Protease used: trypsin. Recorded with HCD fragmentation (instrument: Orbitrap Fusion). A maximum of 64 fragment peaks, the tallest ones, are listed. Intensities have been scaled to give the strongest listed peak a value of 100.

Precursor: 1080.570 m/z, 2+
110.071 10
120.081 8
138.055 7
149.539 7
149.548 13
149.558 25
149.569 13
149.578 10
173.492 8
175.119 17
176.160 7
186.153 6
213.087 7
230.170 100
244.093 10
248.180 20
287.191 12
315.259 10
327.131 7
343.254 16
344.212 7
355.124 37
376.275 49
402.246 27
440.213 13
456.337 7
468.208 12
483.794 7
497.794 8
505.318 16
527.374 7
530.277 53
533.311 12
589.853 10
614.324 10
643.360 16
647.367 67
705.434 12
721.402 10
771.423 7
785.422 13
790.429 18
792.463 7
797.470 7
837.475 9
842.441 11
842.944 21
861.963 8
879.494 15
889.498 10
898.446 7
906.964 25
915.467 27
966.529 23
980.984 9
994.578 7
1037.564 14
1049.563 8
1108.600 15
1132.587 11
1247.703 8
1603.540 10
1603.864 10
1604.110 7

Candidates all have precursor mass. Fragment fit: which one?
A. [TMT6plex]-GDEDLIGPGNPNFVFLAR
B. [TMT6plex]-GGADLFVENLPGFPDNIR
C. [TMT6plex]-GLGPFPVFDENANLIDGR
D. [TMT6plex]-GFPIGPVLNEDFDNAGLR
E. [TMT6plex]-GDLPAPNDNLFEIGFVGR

The answer is [TMT6plex]-GGADLFVENLPGFPDNIR, option B. Matches among the b and y ions: 2 for A, 11 for B, 2 for C, 2 for D and 3 for E.

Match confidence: 99%
Matched peaks: immonium F (120.081); y1 (175.119); tag ion (230.170); internal GAD (244.093); b1 (287.191); internal PDN (327.131); b2 (344.212); y3 (402.246); internal PDNI (440.213); b4 (530.277); y5 (614.324); b5 (643.360); b6 (790.429); b7 (889.498); y8-NH3 (898.446); y8 (915.467); b9 (1132.587)